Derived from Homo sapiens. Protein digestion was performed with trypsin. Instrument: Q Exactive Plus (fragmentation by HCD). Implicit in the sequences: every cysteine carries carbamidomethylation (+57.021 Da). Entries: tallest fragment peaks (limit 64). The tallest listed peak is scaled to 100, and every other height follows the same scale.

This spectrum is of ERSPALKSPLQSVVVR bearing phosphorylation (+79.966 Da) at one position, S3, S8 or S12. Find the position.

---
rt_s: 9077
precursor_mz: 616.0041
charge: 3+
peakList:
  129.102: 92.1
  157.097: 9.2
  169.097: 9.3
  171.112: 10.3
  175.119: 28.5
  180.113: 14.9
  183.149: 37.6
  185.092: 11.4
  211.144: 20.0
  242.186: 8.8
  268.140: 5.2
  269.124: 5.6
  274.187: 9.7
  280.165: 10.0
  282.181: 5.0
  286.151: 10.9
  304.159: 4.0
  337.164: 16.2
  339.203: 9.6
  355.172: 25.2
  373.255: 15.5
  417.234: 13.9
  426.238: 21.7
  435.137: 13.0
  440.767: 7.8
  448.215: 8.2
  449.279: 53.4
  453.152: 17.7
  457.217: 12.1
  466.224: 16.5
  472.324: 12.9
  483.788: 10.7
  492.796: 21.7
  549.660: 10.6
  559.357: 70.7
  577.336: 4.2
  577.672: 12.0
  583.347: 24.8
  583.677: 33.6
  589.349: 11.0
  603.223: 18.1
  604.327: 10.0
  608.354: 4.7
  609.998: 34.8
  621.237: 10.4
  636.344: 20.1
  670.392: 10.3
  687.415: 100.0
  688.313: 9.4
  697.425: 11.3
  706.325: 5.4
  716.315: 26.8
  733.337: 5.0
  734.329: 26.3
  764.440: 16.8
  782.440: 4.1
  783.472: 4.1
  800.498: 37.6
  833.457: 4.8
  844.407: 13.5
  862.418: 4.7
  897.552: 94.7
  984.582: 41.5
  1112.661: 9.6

Site assignment: S3 (ERS(ph)PALKSPLQSVVVR). y9^2 at 492.796, b6 at 734.329 and y9 at 984.582 can be matched with the modification on S3, but not with it on S8. The evidence from y5 at 559.357, y6 at 687.415 and y8 at 897.552 fits S3 and not S12.

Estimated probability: 99%
Interpreted peaks:
int. SP-CO	157.10
int. PA	169.10
y1	175.12
int. PL-CO	183.15
int. SP	185.09
int. PL	211.14
int. LK	242.19
b2-H2O	268.14
b2-NH3	269.12
y2	274.19
int. PAL	282.18
b2	286.15
int. PLQ	339.20
b3-H3PO4	355.17
y3	373.26
b8-H3PO4^2	426.24
b3-H2O	435.14
y8-NH3^2	440.77
y8^2	449.28
b3	453.15
b8-H2O^2	466.22
y4	472.32
y9-H2O^2	483.79
y9^2	492.80
y5	559.36
prec-H3PO4^3	583.35
prec-H3PO4^3 M+1	583.68
b5-H2O	603.22
prec-H2O^3	610.00
b5	621.24
b6-H3PO4	636.34
y6-NH3	670.39
y6	687.42
y13^2	697.43
a6	706.33
b6-H2O	716.32
b6	734.33
b7-H3PO4	764.44
y7-NH3	783.47
y7	800.50
b7-H2O	844.41
b7	862.42
y8	897.55
y9	984.58